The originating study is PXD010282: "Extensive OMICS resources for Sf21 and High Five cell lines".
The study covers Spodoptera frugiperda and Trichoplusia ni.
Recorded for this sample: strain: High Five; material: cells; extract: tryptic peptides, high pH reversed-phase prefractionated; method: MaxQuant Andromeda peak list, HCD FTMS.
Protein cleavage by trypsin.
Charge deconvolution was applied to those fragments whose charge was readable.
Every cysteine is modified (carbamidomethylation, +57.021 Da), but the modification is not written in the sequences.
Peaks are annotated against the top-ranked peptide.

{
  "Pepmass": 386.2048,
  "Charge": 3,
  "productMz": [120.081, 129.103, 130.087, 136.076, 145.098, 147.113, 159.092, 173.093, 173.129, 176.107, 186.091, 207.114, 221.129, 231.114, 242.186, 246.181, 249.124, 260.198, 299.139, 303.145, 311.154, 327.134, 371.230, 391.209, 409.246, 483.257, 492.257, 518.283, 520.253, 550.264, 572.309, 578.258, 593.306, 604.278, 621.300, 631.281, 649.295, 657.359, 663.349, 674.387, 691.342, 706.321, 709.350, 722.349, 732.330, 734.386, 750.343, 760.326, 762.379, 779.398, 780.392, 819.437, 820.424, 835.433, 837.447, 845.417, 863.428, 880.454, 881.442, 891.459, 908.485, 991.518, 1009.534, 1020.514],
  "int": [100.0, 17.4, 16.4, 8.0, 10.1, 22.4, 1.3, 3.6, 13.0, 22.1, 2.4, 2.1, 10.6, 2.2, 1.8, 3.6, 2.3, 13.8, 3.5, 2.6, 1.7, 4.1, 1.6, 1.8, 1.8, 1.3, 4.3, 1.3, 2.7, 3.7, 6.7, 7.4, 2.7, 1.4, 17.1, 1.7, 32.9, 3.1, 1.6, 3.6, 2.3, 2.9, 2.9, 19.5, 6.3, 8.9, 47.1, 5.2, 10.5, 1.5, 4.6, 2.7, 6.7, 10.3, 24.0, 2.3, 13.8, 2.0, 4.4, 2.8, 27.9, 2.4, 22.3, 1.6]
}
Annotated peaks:
  147.113 y1
  260.198 y2
  518.283 y4
  674.387 y5
  837.447 y6
  908.485 y7
  1009.534 y8
  249.124 b2
  129.103 y1-H2O
  130.087 y1-NH3
  242.186 y2-H2O
  371.230 y3-H2O
  657.359 y5-NH3
  819.437 y6-H2O
  820.424 y6-NH3
  891.459 y7-NH3
  991.518 y8-H2O
  231.114 b2-H2O
  221.129 a2
  145.098 internal TA-CO
  173.093 internal TA
  391.209 internal AYR
  492.257 internal TAYR
  520.253 internal AYRE
  578.258 internal YREE
  120.081 immonium F
  136.076 immonium Y
Sequences that fit: {"FTAYREELK": "99%"}
Modifications: none
Elemental formula: C53H81N13O16
Precursor mass error: +0.1 ppm
Explained intensity: 54%
Bond coverage: 7 of 8
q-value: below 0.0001
Observed mass: 1155.593 Da
Order taken from the database: none